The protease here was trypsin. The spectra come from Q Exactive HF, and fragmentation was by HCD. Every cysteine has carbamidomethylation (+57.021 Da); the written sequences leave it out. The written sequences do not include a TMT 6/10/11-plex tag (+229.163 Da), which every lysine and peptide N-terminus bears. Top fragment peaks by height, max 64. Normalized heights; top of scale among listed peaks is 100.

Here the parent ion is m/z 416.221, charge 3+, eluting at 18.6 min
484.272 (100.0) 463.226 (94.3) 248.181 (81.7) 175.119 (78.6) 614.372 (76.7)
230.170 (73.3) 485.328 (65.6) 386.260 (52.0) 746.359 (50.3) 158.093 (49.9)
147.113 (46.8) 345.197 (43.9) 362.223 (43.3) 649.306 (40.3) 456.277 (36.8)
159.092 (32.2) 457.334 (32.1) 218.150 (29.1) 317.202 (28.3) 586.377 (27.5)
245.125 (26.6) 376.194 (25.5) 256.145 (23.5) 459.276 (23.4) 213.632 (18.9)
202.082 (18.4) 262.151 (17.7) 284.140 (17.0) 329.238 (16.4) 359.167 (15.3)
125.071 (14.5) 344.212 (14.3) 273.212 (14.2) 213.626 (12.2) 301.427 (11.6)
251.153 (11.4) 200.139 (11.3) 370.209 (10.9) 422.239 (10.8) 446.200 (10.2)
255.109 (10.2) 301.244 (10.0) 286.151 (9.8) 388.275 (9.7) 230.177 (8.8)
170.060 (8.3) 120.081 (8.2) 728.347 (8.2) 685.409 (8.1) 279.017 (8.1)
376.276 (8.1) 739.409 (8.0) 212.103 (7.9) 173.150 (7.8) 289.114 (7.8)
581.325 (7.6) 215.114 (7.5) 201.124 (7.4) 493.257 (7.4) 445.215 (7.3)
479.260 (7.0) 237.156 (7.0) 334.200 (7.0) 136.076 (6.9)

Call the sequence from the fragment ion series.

Precursor m/z = 416.221, charge = 3+, neutral mass = 1245.641 Da.

y series read C-terminus first; origin at water plus a proton (19.018):
y1 175.119: +156.101 = R
y2 262.151: +87.032 = S
y3 376.194: +114.043 = N
y4 463.226: +87.032 = S
y5 649.306: +186.080 = W
y6 746.359: +97.053 = P
From: last y ion; to: whole peptide (MH+); difference: 500.29 = a gap (could be D + R, after taking off the terminal +229.16, in either order)

Reading, N- to C-terminus: [500.29]PWSNSR (unresolved stretches are given as masses).

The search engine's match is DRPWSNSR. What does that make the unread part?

Gap 500.29 -> [TMT6plex]-DR (500.291)
The whole peptide comes to 1245.642 Da, against 1245.641 measured.

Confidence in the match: 0.99
Peaks accounted for: 158.093: y1-NH3, 159.092: imm(W), 175.119: y1, 202.082: int. SN, 230.170: whole tag, 245.125: y2-NH3, 251.153: b2(2+), 256.145: int. PW-CO, 262.151: y2, 284.140: int. PW, 289.114: int. SNS, 317.202: a1, 345.197: b1, 359.167: y3-NH3, 376.194: y3, 445.215: y4-H2O, 446.200: y4-NH3, 463.226: y4, 484.272: b2-NH3, 493.257: b6(2+), 581.325: b3-NH3, 649.306: y5, 728.347: y6-H2O, 746.359: y6